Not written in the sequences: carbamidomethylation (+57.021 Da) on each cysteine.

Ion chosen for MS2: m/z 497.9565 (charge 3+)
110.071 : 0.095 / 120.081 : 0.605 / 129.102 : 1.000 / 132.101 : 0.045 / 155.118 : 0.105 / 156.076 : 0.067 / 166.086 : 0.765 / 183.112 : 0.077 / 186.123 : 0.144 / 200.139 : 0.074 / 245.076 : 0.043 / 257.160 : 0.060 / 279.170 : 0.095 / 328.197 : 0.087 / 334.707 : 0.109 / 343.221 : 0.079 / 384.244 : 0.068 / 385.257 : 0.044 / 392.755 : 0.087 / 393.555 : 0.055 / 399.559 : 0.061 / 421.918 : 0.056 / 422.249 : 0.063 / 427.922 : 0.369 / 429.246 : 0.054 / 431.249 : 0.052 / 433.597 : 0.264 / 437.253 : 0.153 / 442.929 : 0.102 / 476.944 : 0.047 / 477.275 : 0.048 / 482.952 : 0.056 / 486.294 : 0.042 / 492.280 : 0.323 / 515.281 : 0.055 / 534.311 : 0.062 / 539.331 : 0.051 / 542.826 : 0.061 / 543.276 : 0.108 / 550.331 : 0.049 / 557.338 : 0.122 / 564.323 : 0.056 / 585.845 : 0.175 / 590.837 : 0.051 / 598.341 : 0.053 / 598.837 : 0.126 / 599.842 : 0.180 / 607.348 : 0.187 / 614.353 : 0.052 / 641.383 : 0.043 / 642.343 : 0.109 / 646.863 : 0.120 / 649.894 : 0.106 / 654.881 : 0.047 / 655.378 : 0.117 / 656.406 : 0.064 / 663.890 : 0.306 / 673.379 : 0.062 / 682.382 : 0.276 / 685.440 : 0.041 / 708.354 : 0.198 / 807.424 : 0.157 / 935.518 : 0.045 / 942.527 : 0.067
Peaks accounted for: 166.09 = y1 +F, 279.17 = y2 +L, 708.35 = y6, 807.42 = y7 +V, 935.52 = y8 +K, 646.86 = y12²⁺, 682.38 = y13²⁺ +A, 200.14 = b2 +KA, 257.16 = b3 +G, 385.26 = b4 +K, 557.34 = b6 +AT, 685.44 = b7 +K, 343.22 = b7²⁺, 392.76 = b8²⁺ +V, 542.83 = b11²⁺ +GKD, 607.35 = b12²⁺ +E, 663.89 = b13²⁺ +L, 673.38 = y13-H2O²⁺, 183.11 = b2-NH3, 120.08 = b3-H2O²⁺, 539.33 = b6-H2O, 334.71 = b7-NH3²⁺, 384.24 = b8-NH3²⁺, 534.31 = b11-NH3²⁺, 598.34 = b12-H2O²⁺, 598.84 = b12-NH3²⁺, 654.88 = b13-H2O²⁺, 655.38 = b13-NH3²⁺, 492.28 = prec-NH3³⁺, 186.12 = internal GK, 245.08 = internal DE, 328.20 = internal AGKA
Plausible peptides:
1) KAGKATKVGKDELF (prob. 99%)
Molecular formula: C67H114N18O20
Precursor error: +1.3 ppm
Share of listed intensity explained: 55%
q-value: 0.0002
Protein match: Fascin (FSCN1, Q16658)
Taxon: Homo sapiens
Residues whose order the peaks leave open: A5-T6, G9-D11

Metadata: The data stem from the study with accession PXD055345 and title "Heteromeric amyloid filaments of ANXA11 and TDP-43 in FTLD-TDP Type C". Sampled organism(s): Homo sapiens. Sarkosyl-insoluble filaments were extracted from cortex of individuals with FTLD-TDP Type C and analysed by chymotryptic peptide mass spectrometry. The aim was to identify the proteins that make up the filaments, including ANXA11 together with TDP-43. Runs are STAGE-tip peptide fractions from two individuals. Sample details: material: prefrontal cortex, sarkosyl-insoluble filament extract; clinical group: FTLD-TDP type C; extract: sarkosyl-insoluble, chymotrypsin digest; fraction: 3. Proteolysis: chymotrypsin. Fragment spectra were generated by HCD and measured on Q Exactive Plus.